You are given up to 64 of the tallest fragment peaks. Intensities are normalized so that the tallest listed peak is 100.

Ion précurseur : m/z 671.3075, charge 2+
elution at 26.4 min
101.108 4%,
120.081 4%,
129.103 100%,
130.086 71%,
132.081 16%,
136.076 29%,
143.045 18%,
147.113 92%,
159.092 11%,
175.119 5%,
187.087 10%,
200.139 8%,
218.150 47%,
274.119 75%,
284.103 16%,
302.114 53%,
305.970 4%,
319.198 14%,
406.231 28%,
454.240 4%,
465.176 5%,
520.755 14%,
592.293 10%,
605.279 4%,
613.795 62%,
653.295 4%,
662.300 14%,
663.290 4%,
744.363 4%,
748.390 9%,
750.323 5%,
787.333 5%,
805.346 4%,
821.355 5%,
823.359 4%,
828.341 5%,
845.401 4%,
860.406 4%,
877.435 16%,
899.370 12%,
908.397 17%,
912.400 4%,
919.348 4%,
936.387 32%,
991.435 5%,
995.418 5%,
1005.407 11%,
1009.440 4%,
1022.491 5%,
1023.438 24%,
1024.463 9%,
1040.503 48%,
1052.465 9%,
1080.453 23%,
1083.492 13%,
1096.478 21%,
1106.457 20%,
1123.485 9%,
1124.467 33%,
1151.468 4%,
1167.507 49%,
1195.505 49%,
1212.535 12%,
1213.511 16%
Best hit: DWYERGESTAK (confident)
Modified residues: none
Elemental formula: C58H84N16O21
Calculated monoisotopic mass: 1340.5997 Da
Precursor mass error: +0.6 ppm
Explained intensity: 79%
Backbone bonds with an ion: 9 of 10
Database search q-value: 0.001
Organism: Clostridioides difficile
Precursor neutral mass: 1340.600 Da
Identified fragments:
immonium K	101.108
y1-H2O	129.103
y1-NH3	130.086
immonium Y	136.076
y1	147.113
immonium W	159.092
y2-H2O	200.139
y2	218.150
a2	274.119
b2-H2O	284.103
b2	302.114
y3	319.198
y4	406.231
b3	465.176
y9 2+	520.755
y6	592.293
y10-NH3 2+	605.279
y10 2+	613.795
precursor-H2O 2+	662.300
y7	748.390
b5	750.323
y8-NH3	860.406
y8	877.435
a7	908.397
b7	936.387
b8-H2O	1005.407
y9-H2O	1022.491
y9	1040.503
a9	1096.478
b9-H2O	1106.457
b9	1124.467
a10	1167.507
b10	1195.505

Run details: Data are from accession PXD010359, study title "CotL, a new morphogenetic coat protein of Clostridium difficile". Sample: Clostridioides difficile 630. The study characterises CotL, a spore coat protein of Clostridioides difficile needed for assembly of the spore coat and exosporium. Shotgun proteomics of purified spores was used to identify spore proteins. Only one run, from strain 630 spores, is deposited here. Sample conditions: strain: 630; material: spores; extract: total spore proteins, urea 8 M. The proteins underwent trypsin digestion. Acquisition: HCD on Q Exactive HF.